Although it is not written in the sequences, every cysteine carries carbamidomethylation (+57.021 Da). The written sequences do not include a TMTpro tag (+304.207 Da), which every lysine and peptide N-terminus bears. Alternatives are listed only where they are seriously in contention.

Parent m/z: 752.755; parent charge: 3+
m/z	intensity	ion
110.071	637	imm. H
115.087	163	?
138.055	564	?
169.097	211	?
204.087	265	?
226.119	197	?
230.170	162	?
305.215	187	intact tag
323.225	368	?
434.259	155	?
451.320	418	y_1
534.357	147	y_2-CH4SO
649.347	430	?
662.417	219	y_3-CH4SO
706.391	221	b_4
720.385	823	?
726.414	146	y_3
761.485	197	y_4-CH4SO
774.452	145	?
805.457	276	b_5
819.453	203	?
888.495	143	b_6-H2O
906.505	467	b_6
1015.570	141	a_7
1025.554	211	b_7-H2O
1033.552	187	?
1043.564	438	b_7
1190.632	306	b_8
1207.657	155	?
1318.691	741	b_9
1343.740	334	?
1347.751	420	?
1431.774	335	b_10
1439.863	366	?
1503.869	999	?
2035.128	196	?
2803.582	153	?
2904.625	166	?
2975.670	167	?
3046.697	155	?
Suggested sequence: CAIGVTHFQLVQM(ox)K
Reliability: confident
Mods: oxidation on M13
Monoisotopic mass: 2255.2416 Da
Explained intensity: 43%
Backbone bonds with an ion: 9 of 13
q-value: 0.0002
From protein: Golgi apparatus protein 1 (Glg1, Q62638)
Neutral mass: 2255.243 Da
Order taken from the database: C1-G4, Q12-M13

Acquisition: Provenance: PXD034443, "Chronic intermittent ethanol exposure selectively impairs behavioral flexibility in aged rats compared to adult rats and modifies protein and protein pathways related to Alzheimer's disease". Source species: Rattus norvegicus. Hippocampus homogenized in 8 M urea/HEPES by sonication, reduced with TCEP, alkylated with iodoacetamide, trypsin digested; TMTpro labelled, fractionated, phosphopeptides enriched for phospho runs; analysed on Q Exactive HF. Sample details: material: hippocampus; time: aged (70 weeks old at start); tmt mix: ethanol gavage and water gavage rats; fraction: 16. Protease used: trypsin. Data were collected on Q Exactive HF.